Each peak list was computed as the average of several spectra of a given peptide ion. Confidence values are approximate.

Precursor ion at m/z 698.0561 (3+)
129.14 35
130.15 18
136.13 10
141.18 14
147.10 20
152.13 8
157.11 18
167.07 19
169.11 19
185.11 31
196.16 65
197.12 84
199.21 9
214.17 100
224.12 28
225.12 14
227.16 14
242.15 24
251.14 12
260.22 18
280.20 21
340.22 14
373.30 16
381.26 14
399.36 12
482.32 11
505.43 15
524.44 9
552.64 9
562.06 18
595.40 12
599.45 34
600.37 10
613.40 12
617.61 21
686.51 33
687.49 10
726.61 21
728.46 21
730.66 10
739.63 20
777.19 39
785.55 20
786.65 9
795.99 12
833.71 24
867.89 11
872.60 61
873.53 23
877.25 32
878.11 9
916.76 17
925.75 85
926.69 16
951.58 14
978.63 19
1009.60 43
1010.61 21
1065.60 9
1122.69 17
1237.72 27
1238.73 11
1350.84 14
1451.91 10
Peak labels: [(147.10, "y1 +K"), (260.22, "y2 +L"), (373.30, "y3 +L"), (599.45, "y5 +PE"), (686.51, "y6 +S"), (785.55, "y7 +V"), (872.60, "y8 +S"), (1009.60, "y9 +H"), (505.43, "y9^2+"), (1122.69, "y10 +L"), (562.06, "y10^2+"), (1237.72, "y11 +D"), (1350.84, "y12 +L"), (1451.91, "y13 +T"), (726.61, "y13^2+"), (777.19, "y14^2+ +T"), (833.71, "y15^2+ +L"), (877.25, "y16^2+ +S"), (925.75, "y17^2+ +P"), (617.61, "y17^3+"), (340.22, "b3 +Q(deam)LP"), (214.17, "b4^2+ +S"), (795.99, "b15^2+"), (129.14, "y1-H2O"), (1065.60, "b10-H2O"), (613.40, "a6"), (916.76, "y17-H2O^2+ or b17^2+"), (600.37, "y5 13C"), (687.49, "y6 13C"), (786.65, "y7 13C"), (873.53, "y8 13C"), (1010.61, "y9 13C"), (1238.73, "y11 13C")]
First choice: Q(deam)LPSLTTLDLHSVSPELLK (very strong, 99%)
Modifications: deamidation on Q1
Monoisotopic mass: 2091.1463 Da
Share of listed intensity explained: 59%
Cleavages seen: 17 of 18
Residues the ladder does not order: Q1-L2

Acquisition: The analysed material came from Zea mays. The fragmentation method was HCD. MS2 resolution: low (0.5 m/z tolerance).